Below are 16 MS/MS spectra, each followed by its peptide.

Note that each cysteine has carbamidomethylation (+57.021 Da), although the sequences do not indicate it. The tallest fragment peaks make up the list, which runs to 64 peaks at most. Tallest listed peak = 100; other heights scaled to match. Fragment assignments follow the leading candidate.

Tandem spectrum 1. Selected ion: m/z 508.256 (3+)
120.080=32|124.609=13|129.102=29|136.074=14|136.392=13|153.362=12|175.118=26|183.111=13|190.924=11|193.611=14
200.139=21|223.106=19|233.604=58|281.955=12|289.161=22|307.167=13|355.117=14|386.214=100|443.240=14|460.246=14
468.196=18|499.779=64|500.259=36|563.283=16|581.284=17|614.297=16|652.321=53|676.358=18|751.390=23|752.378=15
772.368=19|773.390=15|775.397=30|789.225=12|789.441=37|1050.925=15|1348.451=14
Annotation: 175.118: y1 +R, 289.161: y3 +GG, 386.214: y4 +P, 193.611: y4 2+, 500.259: y5 +N, 614.297: y6 +N, 772.368: y8 +GT, 355.117: b3 +GCH, 468.196: b4 +L, 581.284: b5 +L, 652.321: b6 +A, 751.390: b7 +V, 563.283: b5-H2O
Candidate: GCHLLAVGTNNPGGR (prob. 99%)
Chemical formula: C62H103N23O20S | Calculated monoisotopic mass: 1521.7470 Da | Matched intensity: 43% | Source protein: Serine/threonine-protein kinase mrck-1 (mrck-1, O01583) | Protein positions: 1275-1289

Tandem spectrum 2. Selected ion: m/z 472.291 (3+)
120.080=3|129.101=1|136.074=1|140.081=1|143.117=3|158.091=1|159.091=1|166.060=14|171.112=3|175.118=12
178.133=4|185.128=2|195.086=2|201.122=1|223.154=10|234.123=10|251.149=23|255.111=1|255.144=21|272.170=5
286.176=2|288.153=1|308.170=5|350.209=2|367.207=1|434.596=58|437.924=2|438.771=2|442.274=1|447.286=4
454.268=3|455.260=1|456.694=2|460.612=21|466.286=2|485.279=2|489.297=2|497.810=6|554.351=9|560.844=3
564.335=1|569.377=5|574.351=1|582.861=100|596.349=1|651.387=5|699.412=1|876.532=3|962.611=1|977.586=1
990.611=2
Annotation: 175.118: y1 +R, 569.377: y5, 447.286: y8 2+ +PAR, 497.810: y9 2+ +T, 554.351: y10 2+ +I, 582.861: y11 2+ +G, 651.387: y12 2+ +H, 434.596: y12 3+, 251.149: b2 +LH, 308.170: b3 +G, 564.335: b11 2+, 158.091: y1-NH3, 876.532: y8-NH3, 438.771: y8-NH3 2+, 977.586: y9-NH3, 489.297: y9-NH3 2+, 574.351: y11-NH3 2+, 223.154: a2, 466.286: precursor-H2O 3+, 143.117: GI-CO internal, 171.112: GI internal, 185.128: IA internal, 195.086: HG internal
Candidate: LHGITPARPIALR (prob. 99%)
Chemical formula: C64H111N21O15 | Calculated monoisotopic mass: 1413.8569 Da | Matched intensity: 70% | Source protein: Large ribosomal subunit protein eL34 (rpl-34, A3QMC5) | Protein positions: 51-63

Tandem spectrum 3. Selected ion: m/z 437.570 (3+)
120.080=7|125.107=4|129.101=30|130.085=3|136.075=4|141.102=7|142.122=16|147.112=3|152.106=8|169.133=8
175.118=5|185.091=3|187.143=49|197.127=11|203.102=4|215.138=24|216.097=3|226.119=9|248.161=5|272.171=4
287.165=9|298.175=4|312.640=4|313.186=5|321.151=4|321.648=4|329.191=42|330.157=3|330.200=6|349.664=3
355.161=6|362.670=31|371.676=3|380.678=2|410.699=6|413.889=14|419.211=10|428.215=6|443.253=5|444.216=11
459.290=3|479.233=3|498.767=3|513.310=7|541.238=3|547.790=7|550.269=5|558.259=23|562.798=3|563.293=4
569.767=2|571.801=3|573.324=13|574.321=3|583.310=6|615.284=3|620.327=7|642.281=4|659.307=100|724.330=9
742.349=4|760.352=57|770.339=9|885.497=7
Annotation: 147.112: y1 +K, 248.161: y2 +T, 573.324: y5 +PVE, 287.165: y5 2+, 885.497: y8 +PSK, 443.253: y8 2+, 571.801: y10 2+ +QE, 620.327: y11 2+ +P, 413.889: y11 3+, 129.101: y1-H2O, 130.085: y1-NH3, 498.767: y9-H2O 2+, 562.798: y10-H2O 2+, 563.293: y10-NH3 2+, 141.102: a2
Candidate: APQEPSKPVETK (prob. 90%)
Chemical formula: C57H95N15O20 | Calculated monoisotopic mass: 1309.6878 Da | Matched intensity: 17% | Source protein: HTH La-type RNA-binding domain-containing protein (larp-5, O44760) | Protein positions: 664-675

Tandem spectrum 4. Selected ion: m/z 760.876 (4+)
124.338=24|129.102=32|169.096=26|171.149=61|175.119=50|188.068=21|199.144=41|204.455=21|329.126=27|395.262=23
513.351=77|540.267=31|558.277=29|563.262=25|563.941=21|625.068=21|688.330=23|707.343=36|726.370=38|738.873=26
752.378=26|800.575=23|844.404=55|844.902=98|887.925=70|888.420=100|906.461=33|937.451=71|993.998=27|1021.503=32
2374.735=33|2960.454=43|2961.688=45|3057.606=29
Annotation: 175.119: y1 +R, 513.351: y4 +PIK, 844.404: y14 2+, 887.925: y15 2+ +S, 937.451: y16 2+ +V, 993.998: y17 2+ +I, 199.144: b2 +VV, 558.277: b5 +ETE, 726.370: b7 +PA, 540.267: b5-H2O, 171.149: a2, 169.096: PA internal, 329.126: PAC internal, 844.902: y14 2+ isotope, 888.420: y15 2+ isotope
Candidate: VVETEPAPACIVSPDTM[Oxidation]IHYEGDPIKR (prob. 90%)
Chemical formula: C132H210N34O44S2 | Calculated monoisotopic mass: 3039.4682 Da | Matched intensity: 60% | Source protein: Transitional endoplasmic reticulum ATPase homolog 1 (cdc-48.1, P54811) | Protein positions: 171-197

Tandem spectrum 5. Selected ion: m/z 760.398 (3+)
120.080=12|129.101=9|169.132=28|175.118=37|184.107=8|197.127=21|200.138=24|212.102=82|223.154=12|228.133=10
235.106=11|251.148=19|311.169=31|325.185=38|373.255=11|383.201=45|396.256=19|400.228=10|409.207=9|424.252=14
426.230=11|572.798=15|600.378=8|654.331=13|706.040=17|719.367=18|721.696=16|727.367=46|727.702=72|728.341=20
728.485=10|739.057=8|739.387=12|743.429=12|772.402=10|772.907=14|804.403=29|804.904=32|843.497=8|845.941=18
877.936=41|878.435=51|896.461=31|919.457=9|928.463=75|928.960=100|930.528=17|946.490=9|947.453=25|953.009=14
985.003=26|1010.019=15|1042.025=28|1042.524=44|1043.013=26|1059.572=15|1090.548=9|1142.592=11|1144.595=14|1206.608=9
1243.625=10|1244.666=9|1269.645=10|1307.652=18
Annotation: 175.118: y1 +R, 373.255: y3 +VV, 600.378: y5 +NI, 843.497: y7 +DK, 930.528: y8 +S, 1059.572: y9 +E, 1206.608: y10 +M[Oxidation], 1307.652: y11 +T, 654.331: y11 2+, 804.403: y14 2+ +SNV, 877.936: y15 2+ +F, 928.463: y16 2+ +T, 985.003: y17 2+ +I, 1042.025: y18 2+ +N, 1090.548: y19 2+ +P, 727.367: y19 3+, 197.127: b2 +VP, 311.169: b3 +N, 424.252: b4 +I, 772.402: y14-CH4SO 2+, 845.941: y15-CH4SO 2+, 896.461: y16-CH4SO 2+, 919.457: y16-H2O 2+, 1010.019: y18-CH4SO 2+, 169.132: a2, 396.256: a4, 739.057: precursor-CH4SO 3+, 325.185: PNI internal, 426.230: PNIT internal, 120.080: immonium F, 727.702: y19 3+ isotope, 739.387: precursor-CH4SO 3+ isotope, 772.907: y14-CH4SO 2+ isotope, 804.904: y14 2+ isotope, 878.435: y15 2+ isotope, 928.960: y16 2+ isotope, 1042.524: y18 2+ isotope
Candidate: VPNITFSNVTM[Oxidation]ESDKNIVVR (prob. 99%)
Chemical formula: C98H163N27O33S | Calculated monoisotopic mass: 2278.1627 Da | Matched intensity: 67% | Source protein: Probable clathrin heavy chain 1 (chc-1, P34574) | Protein positions: 20-39

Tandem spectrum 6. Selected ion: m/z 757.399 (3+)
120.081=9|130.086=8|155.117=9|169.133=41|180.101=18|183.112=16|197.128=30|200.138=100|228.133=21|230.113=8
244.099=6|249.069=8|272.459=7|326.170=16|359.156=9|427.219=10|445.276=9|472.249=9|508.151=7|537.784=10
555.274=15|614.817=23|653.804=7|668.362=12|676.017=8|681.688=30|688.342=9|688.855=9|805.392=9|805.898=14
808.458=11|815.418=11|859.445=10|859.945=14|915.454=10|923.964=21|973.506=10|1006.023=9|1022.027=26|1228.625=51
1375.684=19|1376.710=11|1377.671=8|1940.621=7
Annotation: 445.276: y4, 808.458: y7 +YTV, 537.784: y9 2+ +HE, 1228.625: y11 +PG, 614.817: y11 2+, 1375.684: y12 +F, 688.342: y12 2+, 859.445: y15 2+ +TQI, 923.964: y16 2+ +E, 973.506: y17 2+ +V, 1022.027: y18 2+ +P, 681.688: y18 3+, 228.133: b2 +NL, 130.086: y1-NH3, 915.454: y16-NH3 2+, 200.138: a2, 169.133: PV-CO internal, 197.128: PV internal, 230.113: TQ internal, 326.170: PVE internal, 359.156: ETQ internal, 427.219: PVET internal, 555.274: PVETQ internal, 668.362: PVETQI internal, 120.081: immonium F, 859.945: y15 2+ isotope
Candidate: NLPVETQIFPGHEYTVANLK (prob. 90%)
Chemical formula: C104H160N26O31 | Calculated monoisotopic mass: 2269.1743 Da | Matched intensity: 75% | Source protein: hydroxyacylglutathione hydrolase (CELE_Y17G7B.3, Q9XXJ1) | Protein positions: 166-185

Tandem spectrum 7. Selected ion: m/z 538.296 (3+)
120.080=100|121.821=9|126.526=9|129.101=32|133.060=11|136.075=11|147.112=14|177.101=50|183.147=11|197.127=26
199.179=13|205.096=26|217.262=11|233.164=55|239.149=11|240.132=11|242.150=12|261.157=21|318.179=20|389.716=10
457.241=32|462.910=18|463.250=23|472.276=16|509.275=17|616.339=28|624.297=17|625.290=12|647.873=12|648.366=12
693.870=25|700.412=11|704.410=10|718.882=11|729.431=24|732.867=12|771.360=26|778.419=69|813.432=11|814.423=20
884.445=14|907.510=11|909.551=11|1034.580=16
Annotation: 147.112: y1 +K, 509.275: y4 +TNF, 624.297: y5 +D, 771.360: y6 +F, 884.445: y7 +I, 616.339: b6, 729.431: b7 +I, 129.101: y1-H2O, 120.080: immonium F, 136.075: immonium Y
Candidate: KGYPGLIIFDTNFK (prob. 90%)
Chemical formula: C78H117N17O20 | Calculated monoisotopic mass: 1611.8661 Da | Matched intensity: 31% | Source protein: Protein Skeletor (CELE_F20D1.3, Q93535) | Protein positions: 62-75

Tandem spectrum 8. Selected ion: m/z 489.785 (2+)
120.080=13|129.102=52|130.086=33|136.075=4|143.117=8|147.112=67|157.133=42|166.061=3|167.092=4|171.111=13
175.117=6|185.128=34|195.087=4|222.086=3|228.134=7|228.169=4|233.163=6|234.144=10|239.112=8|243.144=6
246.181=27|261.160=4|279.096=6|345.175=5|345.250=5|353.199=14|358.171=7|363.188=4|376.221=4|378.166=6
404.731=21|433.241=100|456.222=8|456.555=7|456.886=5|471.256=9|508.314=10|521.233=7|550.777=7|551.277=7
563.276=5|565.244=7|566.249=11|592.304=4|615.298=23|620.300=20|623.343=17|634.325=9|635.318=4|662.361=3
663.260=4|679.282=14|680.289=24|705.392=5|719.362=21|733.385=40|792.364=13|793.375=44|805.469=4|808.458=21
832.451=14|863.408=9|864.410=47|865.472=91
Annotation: 147.112: y1 +K, 246.181: y2 +V, 345.250: y3 +V, 508.314: y4 +Y, 623.343: y5 +D, 376.221: y6 2+ +K, 808.458: y7 +G, 404.731: y7 2+, 865.472: y8 +G, 433.241: y8 2+, 171.111: b2 +IG, 228.134: b3 +G, 471.256: b5 +KD, 634.325: b6 +Y, 733.385: b7 +V, 832.451: b8 +V, 129.102: y1-H2O, 130.086: y1-NH3, 228.169: y2-H2O, 143.117: a2, 705.392: a7, 243.144: GGK internal, 279.096: DY internal, 358.171: GGKD internal, 378.166: DYV internal, 136.075: immonium Y
Candidate: IGGKDYVVK (prob. 99%)
Chemical formula: C45H75N11O13 | Calculated monoisotopic mass: 977.5546 Da | Matched intensity: 56% | Source protein: Succinate--CoA ligase [ADP-forming] subunit beta, mitochondrial (suca-1, P53588) | Protein positions: 61-69

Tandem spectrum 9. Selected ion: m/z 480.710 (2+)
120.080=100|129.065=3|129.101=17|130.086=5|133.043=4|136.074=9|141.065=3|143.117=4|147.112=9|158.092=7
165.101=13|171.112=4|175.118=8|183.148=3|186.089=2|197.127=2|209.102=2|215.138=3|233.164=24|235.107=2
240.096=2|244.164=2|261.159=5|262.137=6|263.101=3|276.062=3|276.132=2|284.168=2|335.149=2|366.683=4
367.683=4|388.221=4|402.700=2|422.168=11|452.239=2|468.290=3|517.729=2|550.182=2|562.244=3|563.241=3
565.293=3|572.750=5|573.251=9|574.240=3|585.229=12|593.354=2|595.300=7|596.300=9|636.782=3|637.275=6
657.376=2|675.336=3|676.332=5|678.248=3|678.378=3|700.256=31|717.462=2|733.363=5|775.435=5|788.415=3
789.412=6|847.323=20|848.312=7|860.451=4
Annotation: 147.112: y1 +K, 262.137: y2 +D, 422.168: y3 +C, 585.229: y4 +Y, 700.256: y5 +D, 847.323: y6 +F, 261.159: b2 +LF, 129.101: y1-H2O, 130.086: y1-NH3, 233.164: a2, 235.107: FD-CO internal, 263.101: FD internal, 276.062: CD internal, 120.080: immonium F, 133.043: immonium C(cam), 136.074: immonium Y
Candidate: LFDYCDK (prob. 99%)
Chemical formula: C43H61N9O14S | Calculated monoisotopic mass: 959.4059 Da | Matched intensity: 58% | Source protein: Mitochondrial Ribosomal Protein, Small (mrps-30, O61818) | Protein positions: 477-483

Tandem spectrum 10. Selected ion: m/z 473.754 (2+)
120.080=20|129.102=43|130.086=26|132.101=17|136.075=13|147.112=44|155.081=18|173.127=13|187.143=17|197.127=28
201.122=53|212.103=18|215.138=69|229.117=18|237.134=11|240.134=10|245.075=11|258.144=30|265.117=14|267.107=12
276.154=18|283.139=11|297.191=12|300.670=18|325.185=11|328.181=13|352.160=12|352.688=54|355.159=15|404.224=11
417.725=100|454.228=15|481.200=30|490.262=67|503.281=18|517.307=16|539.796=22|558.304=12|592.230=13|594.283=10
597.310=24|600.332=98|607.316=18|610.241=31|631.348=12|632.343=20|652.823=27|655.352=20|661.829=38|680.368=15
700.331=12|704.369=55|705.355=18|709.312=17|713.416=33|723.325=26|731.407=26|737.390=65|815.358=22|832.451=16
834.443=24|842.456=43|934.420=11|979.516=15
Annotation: 147.112: y1 +K, 607.316: y5, 704.369: y6 +P, 352.688: y6 2+, 454.228: b4, 129.102: y1-H2O, 130.086: y1-NH3, 258.144: y2-NH3, 404.224: y3-H2O, 215.138: a2, 283.139: PNA internal, 325.185: LPN internal, 120.080: immonium F
Candidate: ELPNAFQK (prob. 95%)
Chemical formula: C43H67N11O13 | Calculated monoisotopic mass: 945.4920 Da | Matched intensity: 25% | Source protein: Rab3 GTPase-activating protein catalytic subunit (rbg-1, Q93538) | Protein positions: 353-360

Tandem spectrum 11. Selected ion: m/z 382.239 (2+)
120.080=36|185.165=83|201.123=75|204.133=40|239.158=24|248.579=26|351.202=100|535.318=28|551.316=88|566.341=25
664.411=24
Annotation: 204.133: y2 +GK, 351.202: y3 +F, 551.316: y5 +SI, 664.411: y6 +L, 185.165: a2, 201.123: LS internal, 120.080: immonium F
Candidate: VLSIFGK (prob. 98%)
Chemical formula: C37H62N8O9 | Calculated monoisotopic mass: 762.4640 Da | Matched intensity: 81% | Source protein: RING-type domain-containing protein (CELE_M70.5, O45188) | Protein positions: 21-27

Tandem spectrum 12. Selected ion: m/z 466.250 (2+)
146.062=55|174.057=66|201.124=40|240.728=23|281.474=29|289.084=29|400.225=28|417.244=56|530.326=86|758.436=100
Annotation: 417.244: y3 +LER, 530.326: y4 +L, 758.436: y6 +DL, 174.057: b1 +[Acetyl]-M, 289.084: b2 +D, 146.062: a1
Candidate: [Acetyl]-MDLLLER (prob. 99%)
Chemical formula: C40H70N10O13S | Calculated monoisotopic mass: 930.4845 Da | Matched intensity: 77% | Source protein: Dot/Icm T4SS effector (CELE_R05H10.3, G5EDL4) | Protein positions: 1-7

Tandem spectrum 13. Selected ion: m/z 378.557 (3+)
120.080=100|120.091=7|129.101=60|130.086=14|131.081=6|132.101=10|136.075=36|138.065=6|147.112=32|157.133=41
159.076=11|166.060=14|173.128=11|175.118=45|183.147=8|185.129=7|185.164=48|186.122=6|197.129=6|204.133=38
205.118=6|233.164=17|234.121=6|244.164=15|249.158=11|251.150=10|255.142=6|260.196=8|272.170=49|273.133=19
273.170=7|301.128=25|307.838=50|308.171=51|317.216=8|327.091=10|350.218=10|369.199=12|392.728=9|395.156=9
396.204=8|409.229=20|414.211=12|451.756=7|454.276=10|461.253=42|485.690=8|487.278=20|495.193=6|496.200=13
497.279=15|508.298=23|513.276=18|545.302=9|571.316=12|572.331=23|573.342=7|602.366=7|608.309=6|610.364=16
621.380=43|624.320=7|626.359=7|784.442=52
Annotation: 175.118: y1 +R, 272.170: y2 +P, 409.229: y3 +H, 205.118: y3 2+, 508.298: y4 +V, 621.380: y5 +L, 784.442: y6 +Y, 392.728: y6 2+, 461.253: y7 2+ +H, 307.838: y7 3+, 350.218: b3 +VIH, 513.276: b4 +Y, 626.359: b5 +L, 255.142: y2-NH3, 185.164: a2, 414.211: IHY internal, 136.075: immonium Y, 308.171: y7 3+ isotope
Candidate: VIHYLVHPR (prob. 99%)
Chemical formula: C54H84N16O11 | Calculated monoisotopic mass: 1132.6505 Da | Matched intensity: 43% | Source protein: Pumilio domain-containing protein 12 (puf-12, Q09622) | Protein positions: 552-560

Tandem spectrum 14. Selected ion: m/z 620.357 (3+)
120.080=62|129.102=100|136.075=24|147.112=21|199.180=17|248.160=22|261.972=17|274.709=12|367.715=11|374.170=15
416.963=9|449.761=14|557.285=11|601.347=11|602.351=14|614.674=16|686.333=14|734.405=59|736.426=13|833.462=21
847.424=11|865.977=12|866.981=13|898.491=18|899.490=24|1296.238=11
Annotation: 147.112: y1 +K, 248.160: y2 +T, 734.405: y6, 833.462: y7 +V, 865.977: y15 2+, 557.285: b5, 686.333: b6 +E, 898.491: b8 +IV, 129.102: y1-H2O, 614.674: precursor-NH3 3+, 374.170: PEF internal, 120.080: immonium F
Candidate: KAELDEIVKVPEFITK (prob. 99%)
Chemical formula: C86H143N19O26 | Calculated monoisotopic mass: 1858.0452 Da | Matched intensity: 65% | Source protein: Exosome complex component 10 homolog (crn-3, G5EBX6) | Protein positions: 128-143

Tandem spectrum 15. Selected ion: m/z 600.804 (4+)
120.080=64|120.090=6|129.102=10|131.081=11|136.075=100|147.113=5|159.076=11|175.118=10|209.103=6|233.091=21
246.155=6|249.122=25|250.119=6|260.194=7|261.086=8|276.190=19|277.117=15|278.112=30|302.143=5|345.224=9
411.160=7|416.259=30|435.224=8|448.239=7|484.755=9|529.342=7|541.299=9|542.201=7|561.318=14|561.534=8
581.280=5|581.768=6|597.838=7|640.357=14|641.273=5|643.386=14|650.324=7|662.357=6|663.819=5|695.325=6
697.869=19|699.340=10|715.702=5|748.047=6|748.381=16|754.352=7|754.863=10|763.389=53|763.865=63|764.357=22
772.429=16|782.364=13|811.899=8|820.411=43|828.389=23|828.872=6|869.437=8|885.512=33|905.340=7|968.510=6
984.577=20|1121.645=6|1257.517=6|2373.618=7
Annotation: 175.118: y1 +R, 869.437: y7, 435.224: y7 2+, 968.510: y8 +V, 484.755: y8 2+, 541.299: y9 2+ +I, 597.838: y10 2+ +L, 662.357: y11 2+ +E, 715.702: y18 3+, 748.047: y19 3+ +P, 159.076: b2 +AS, 131.081: a2, 120.080: immonium F
Candidate: ASPSQKEDSFELIVCHANVIR (prob. 90%)
Chemical formula: C103H166N30O34S | Calculated monoisotopic mass: 2399.1903 Da | Matched intensity: 16% | Source protein: Serine/threonine-protein phosphatase Pgam5, mitochondrial (pgam-5, Q09422) | Protein positions: 210-230

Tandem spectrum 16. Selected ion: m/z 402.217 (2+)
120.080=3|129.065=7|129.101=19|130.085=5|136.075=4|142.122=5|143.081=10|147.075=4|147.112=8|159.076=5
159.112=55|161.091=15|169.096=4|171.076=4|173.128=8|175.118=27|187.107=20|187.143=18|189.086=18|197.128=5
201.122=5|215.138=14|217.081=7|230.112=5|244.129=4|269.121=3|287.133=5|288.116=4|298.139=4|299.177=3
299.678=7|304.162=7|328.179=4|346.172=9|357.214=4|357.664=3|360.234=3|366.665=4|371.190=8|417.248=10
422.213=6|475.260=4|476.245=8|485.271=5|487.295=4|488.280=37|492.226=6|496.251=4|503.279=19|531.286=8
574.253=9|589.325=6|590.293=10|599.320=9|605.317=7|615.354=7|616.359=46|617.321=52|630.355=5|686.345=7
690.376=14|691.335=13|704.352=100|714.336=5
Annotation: 175.118: y1 +R, 304.162: y2 +E, 488.280: y4 +AL, 617.321: y5 +E, 704.352: y6 +S, 187.107: b2 +VS, 287.133: y2-NH3, 686.345: y6-H2O, 169.096: b2-H2O, 298.139: b3-H2O, 159.112: a2, 189.086: SE-CO internal, 217.081: SE internal, 288.116: SEA internal
Candidate: VSEALER (prob. 99%)
Chemical formula: C33H58N10O13 | Calculated monoisotopic mass: 802.4185 Da | Matched intensity: 46% | Source protein: Tropomodulin (unc-94, O01479) | Protein positions: 370-376

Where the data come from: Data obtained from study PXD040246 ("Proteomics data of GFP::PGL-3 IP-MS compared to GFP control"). The biological material was derived from Caenorhabditis elegans. Conditions of this sample: material: embryos; treatment: heat stress (26 °C); extract: GFP-Trap immunoprecipitation. Protein digestion was performed with trypsin. How were the spectra acquired? On Orbitrap Exploris 480, using HCD.